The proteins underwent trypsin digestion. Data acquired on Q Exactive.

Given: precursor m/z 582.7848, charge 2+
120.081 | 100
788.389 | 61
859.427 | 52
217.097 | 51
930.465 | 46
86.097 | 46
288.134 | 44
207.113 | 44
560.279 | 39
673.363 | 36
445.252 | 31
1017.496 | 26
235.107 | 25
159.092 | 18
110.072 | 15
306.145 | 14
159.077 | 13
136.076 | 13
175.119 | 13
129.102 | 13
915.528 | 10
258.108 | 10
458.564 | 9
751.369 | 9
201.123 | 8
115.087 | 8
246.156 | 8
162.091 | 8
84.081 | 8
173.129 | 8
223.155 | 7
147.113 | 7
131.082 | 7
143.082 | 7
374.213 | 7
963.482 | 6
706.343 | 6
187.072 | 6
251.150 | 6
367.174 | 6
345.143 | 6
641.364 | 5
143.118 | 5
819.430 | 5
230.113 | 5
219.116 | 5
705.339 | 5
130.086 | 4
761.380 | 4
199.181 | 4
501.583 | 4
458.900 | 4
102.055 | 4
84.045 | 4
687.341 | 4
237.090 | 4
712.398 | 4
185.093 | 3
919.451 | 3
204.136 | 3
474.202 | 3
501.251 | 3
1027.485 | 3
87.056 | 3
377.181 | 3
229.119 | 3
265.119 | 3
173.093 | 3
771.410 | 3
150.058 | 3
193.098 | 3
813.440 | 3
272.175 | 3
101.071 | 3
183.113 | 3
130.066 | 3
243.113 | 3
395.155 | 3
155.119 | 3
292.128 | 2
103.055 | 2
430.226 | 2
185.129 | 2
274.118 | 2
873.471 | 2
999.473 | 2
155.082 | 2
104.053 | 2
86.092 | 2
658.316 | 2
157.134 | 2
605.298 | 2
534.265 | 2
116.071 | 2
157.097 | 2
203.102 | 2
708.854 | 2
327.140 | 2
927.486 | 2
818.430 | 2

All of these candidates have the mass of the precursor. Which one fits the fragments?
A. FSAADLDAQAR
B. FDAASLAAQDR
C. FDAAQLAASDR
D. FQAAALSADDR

A, sequence FSAADLDAQAR. Looking at matched b and y ions, we get 14 for A, 5 for B, 4 for C and 2 for D.

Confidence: 0.99
Fragment matches:
175.12: y1+
246.16: y2+
374.21: y3+
445.25: y4+
560.28: y5+
673.36: y6+
788.39: y7+
859.43: y8+
930.47: y9+
1017.50: y10+
235.11: b2+
306.15: b3+
377.18: b4+
605.30: b6+
217.10: b2-H2O+
288.13: b3-H2O+
474.20: b5-H2O+
207.11: a2+
115.09: internal AA-CO
131.08: internal SA-CO
143.08: internal AA
159.08: internal SA
187.07: internal AD
201.12: internal DL-CO
229.12: internal DL
230.11: internal SAA
258.11: internal AAD
345.14: internal SAAD
84.05: imm(Q-NH3)
86.10: imm(L/I)
101.07: imm(Q)
120.08: imm(F)